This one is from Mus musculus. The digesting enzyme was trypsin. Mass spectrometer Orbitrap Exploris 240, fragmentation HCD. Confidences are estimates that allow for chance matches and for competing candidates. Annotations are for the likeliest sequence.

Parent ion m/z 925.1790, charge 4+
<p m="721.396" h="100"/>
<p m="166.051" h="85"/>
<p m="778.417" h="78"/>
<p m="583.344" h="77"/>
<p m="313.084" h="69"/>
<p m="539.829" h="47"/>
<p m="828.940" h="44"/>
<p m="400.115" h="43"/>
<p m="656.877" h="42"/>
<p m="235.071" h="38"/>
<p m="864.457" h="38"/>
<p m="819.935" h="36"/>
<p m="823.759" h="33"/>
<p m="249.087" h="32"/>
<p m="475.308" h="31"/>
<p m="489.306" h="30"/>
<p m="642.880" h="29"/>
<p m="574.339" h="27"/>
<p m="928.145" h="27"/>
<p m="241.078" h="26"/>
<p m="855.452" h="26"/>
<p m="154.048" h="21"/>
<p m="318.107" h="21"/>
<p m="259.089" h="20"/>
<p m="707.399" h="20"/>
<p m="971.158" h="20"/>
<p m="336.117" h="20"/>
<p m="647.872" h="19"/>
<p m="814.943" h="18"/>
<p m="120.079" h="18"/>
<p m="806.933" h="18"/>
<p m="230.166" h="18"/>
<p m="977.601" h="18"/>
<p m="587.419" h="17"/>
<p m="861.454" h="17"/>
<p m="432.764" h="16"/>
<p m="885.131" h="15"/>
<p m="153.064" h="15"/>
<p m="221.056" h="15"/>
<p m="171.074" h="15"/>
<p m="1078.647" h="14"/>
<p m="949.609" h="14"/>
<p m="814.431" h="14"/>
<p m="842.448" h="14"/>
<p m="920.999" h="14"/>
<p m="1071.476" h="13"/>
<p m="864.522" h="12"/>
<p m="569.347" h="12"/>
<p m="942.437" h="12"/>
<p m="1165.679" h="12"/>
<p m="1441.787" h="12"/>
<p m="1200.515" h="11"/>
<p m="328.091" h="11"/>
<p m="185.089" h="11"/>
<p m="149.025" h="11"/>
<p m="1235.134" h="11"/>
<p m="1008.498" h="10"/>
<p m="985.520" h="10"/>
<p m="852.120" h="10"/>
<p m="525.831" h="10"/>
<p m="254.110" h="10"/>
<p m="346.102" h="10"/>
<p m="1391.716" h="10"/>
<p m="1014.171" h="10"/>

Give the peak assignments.
166.05 (y1 +M(ox)), 313.08 (y2 +M(ox)), 400.12 (y3 +S), 587.42 (b1 +(tmt)-K(tmt)), 864.52 (b4 +YGG), 432.76 (b4^2+), 977.60 (b5 +I), 489.31 (b5^2+), 1078.65 (b6 +T), 539.83 (b6^2+), 1165.68 (b7 +S), 583.34 (b7^2+), 656.88 (b8^2+ +F), 1441.79 (b9 +E), 721.40 (b9^2+), 778.42 (b10^2+ +N), 828.94 (b11^2+ +T), 864.46 (b12^2+ +A), 921.00 (b13^2+ +I), 985.52 (b14^2+ +E), 1235.13 (b18^2+), 823.76 (b18^3+), 861.45 (b19^3+ +I), 885.13 (b20^3+ +A), 1391.72 (b21^2+ +E), 928.15 (b21^3+), 971.16 (b22^3+ +E), 1014.17 (b23^3+ +E), 249.09 (y2-CH4SO), 336.12 (y3-CH4SO), 574.34 (b7-H2O^2+), 647.87 (b8-H2O^2+), 819.94 (b11-H2O^2+), 855.45 (b12-H2O^2+), 949.61 (a5), 235.07 (int(SM(ox))), 241.08 (int(EE-H2O)), 259.09 (int(EE)), 120.08 (imm. F), 230.17 (cleaved tag)

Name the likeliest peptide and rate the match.
  (tmt)-K(tmt)YGGITSFENTAIEVDREIAEEEEESM(ox)M(ox): 99%